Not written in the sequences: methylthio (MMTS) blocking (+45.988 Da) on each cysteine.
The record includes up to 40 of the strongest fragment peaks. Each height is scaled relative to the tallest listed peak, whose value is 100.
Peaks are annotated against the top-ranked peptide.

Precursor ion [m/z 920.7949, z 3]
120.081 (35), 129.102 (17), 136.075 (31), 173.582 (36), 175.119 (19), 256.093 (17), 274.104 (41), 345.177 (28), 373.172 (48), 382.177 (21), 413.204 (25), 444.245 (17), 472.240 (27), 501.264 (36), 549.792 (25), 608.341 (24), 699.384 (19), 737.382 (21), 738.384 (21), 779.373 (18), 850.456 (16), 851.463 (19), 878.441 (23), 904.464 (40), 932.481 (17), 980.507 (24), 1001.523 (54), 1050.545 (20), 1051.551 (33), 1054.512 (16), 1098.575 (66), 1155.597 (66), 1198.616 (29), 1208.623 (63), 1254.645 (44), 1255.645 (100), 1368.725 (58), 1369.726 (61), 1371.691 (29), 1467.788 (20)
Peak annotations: {"175.12": "y1", "904.46": "y7", "1001.52": "y8", "501.26": "y8^2+", "1098.58": "y9", "549.79": "y9^2+", "1155.60": "y10", "382.18": "b3", "256.09": "EGS-H2O internal", "274.10": "EGS internal", "413.20": "PSLD internal", "120.08": "imm(F)", "136.08": "imm(Y)"}
Top candidate: FAYAPSALEGSPSLDVGPPPFGLEWR, 90%
Modified residues: none
Elemental formula: C130H186N30O37
Theoretical neutral mass: 2759.3595 Da
Mass error: +1.2 ppm
Share of listed intensity explained: 36%
Taxon: Mus musculus
Measured neutral mass: 2759.363 Da

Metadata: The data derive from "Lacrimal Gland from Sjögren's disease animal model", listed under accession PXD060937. Sample source (organism): Mus musculus. Conditions of this sample: material: lacrimal gland; strain: NOR/LtJ (NOD-derived); health: Sjögren's disease model (dry eye); time: 38 weeks of age; extract: urea lysate, S-Trap tryptic digest. Protease for the digest: trypsin. MS2 spectra: HCD, acquired on Orbitrap Fusion ETD.